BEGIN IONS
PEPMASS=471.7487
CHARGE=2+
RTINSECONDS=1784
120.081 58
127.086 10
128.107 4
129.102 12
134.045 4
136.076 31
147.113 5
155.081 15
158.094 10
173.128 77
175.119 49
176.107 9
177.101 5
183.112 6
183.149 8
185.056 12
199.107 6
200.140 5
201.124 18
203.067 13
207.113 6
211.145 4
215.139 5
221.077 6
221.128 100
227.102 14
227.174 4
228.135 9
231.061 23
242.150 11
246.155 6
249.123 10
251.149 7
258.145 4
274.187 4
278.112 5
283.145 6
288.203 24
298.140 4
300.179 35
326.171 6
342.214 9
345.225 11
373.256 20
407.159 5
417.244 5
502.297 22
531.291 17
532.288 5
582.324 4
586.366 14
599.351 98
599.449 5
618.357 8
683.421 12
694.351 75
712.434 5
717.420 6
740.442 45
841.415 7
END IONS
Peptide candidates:
  DDLPEVVR (prob. 0.99)
PTMs: none
Precursor mass error: +1.1 ppm
Backbone bonds with an ion: 6 of 7
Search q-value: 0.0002
Annotated peaks: y1-NH3 = 158.094, y1 = 175.119, a2 = 203.067, b2 = 231.061, y2 = 274.187, y5++ = 300.179, internal DLP = 326.171, y3 = 373.256, y4 = 502.297, y5-NH3 = 582.324, y5 = 599.351, y6 = 712.434

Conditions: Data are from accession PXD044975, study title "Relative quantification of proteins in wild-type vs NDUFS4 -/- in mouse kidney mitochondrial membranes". Material from Mus musculus was analysed. Sample details: material: kidney mitochondrial membranes; genotype: wild type; health: healthy; time: age 4-5 weeks. Digestion enzyme: trypsin. MS/MS on Q Exactive HF, fragmentation by HCD.